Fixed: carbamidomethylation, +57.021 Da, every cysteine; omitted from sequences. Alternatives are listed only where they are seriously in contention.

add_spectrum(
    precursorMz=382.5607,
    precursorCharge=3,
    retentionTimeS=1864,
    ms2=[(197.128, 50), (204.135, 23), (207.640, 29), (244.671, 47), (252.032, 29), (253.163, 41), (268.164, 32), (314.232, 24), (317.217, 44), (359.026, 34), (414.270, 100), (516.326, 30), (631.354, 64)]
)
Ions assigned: {"y4": 414.27, "b5": 631.35, "y3": 317.22, "b2-NH3": 253.16, "PGL internal": 268.16, "b4": 516.33, "y4++": 207.64}
Shortlist:
1. IRVFDTPGLK (0.90)
Modified residues: none; Chemical formula: C53H88N14O14; Calculated monoisotopic mass: 1144.6604 Da; Mass error: -0.2 ppm; Cleavages seen: 4 of 9; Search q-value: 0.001; Measured neutral mass: 1144.660 Da; Residues the ladder does not order: I1-F4, G8-K10

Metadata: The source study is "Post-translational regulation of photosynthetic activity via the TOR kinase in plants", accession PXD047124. The material is from Nicotiana benthamiana. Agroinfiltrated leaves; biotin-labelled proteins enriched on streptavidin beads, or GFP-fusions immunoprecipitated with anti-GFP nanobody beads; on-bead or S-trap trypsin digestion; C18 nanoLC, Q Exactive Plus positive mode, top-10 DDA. Recorded for this sample: material: leaf; treatment: biotin labelling; extract: streptavidin enrichment of biotinylated proteins. Proteins were cut into peptides with trypsin. Fragmented using HCD.